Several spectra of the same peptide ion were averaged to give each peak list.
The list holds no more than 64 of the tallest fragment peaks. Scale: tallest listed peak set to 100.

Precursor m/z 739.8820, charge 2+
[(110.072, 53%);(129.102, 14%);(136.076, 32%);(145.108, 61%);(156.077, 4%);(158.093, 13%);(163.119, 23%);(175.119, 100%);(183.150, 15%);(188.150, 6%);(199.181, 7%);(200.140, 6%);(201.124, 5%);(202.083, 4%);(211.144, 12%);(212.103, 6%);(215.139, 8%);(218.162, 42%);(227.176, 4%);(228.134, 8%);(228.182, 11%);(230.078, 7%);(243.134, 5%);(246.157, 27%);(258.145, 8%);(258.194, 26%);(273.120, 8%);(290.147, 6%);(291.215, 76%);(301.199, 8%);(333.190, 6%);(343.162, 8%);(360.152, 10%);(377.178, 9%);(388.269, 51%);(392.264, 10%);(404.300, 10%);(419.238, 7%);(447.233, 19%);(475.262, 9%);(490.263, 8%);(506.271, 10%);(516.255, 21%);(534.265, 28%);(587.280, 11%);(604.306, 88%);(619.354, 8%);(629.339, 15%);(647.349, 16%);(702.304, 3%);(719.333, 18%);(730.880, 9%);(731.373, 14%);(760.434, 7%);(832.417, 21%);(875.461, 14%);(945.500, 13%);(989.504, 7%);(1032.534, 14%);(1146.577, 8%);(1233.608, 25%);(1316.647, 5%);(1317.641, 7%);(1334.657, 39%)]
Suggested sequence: (+144.10)-TSNSLLDNLSDR 0.99
Chemical formula: C57[13C]3H103N18[15N]O24; Monoisotopic mass: 1477.7494 Da; Bonds covered: 11 of 11
Assigned peaks: cleaved tag 145.108, y1-NH3 158.093, y1 175.119, internal-LL-CO 199.181, internal-NL-CO 200.140, internal-SL 201.124, internal-SN 202.083, a1 218.162, internal-LL 227.176, internal-NL 228.134, internal-DN 230.078, b1 246.157, y2-NH3 273.120, y2 290.147, b2 333.190, internal-LDN 343.162, y3-NH3 360.152, y3 377.178, a3 419.238, b3 447.233, y4 490.263, a4 506.271, b4-H2O 516.255, b4 534.265, y5-NH3 587.280, y5 604.306, a5 619.354, b5-H2O 629.339, b5 647.349, y6-NH3 702.304, y6 719.333, prec-H2O 2+ 730.880, prec-NH3 2+ 731.373, b6 760.434, y7 832.417, b7 875.461, y8 945.500, b8 989.504, y9 1032.534, y10 1146.577, y11 1233.608

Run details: Sample from Plasmodium falciparum. Fragmented using HCD.